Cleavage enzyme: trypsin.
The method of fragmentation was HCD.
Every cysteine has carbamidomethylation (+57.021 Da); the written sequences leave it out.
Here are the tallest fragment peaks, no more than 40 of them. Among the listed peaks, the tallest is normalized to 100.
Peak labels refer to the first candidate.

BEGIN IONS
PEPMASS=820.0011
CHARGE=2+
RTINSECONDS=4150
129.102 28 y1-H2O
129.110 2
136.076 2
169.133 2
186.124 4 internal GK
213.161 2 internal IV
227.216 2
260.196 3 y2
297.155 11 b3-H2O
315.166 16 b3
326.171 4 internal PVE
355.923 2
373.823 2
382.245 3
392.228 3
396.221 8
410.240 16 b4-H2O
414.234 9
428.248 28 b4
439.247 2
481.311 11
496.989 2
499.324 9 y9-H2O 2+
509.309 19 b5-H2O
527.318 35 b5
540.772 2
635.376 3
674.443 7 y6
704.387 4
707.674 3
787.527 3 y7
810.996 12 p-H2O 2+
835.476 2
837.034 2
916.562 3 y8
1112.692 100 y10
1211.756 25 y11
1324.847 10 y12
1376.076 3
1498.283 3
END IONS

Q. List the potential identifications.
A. EGKIVPVEITISLLK (prob. 99%)

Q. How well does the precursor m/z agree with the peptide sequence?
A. Error in ppm: -5.6 (calculated m/z 820.0057).

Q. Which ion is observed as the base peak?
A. Identity of m/z 1112.692: y10 - the last 10 residues (PVEITISLLK), charge 1+.